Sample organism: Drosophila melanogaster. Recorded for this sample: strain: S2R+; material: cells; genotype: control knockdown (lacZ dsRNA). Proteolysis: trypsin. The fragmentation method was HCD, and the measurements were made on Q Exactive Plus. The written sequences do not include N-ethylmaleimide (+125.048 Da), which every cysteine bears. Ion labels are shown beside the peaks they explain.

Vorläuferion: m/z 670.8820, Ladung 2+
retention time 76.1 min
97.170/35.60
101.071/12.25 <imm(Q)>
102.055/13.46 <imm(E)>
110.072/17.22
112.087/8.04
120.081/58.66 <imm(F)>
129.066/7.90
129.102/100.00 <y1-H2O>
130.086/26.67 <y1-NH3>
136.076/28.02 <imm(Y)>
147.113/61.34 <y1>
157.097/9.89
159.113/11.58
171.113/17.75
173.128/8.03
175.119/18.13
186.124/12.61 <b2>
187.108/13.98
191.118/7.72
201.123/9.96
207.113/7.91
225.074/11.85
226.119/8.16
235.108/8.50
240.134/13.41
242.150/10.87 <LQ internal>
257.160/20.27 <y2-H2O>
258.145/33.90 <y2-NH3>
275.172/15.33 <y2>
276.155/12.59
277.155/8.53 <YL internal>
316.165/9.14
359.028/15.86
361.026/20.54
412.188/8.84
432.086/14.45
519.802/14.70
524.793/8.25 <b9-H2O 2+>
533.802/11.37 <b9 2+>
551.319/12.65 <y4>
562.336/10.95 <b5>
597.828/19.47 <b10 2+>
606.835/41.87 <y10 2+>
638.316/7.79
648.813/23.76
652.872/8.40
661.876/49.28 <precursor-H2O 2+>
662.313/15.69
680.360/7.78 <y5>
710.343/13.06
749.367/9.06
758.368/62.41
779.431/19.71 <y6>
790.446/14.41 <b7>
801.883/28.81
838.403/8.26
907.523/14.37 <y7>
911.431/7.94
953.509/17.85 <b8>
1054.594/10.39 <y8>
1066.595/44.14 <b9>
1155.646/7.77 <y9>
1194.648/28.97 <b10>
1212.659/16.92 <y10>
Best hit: KGTFKVEYLQK (0.99)
Mods: none; Monoisotopic mass: 1339.7500 Da; Share of listed intensity explained: 60%; Precursor neutral mass: 1339.749 Da; Residues the ladder does not order: none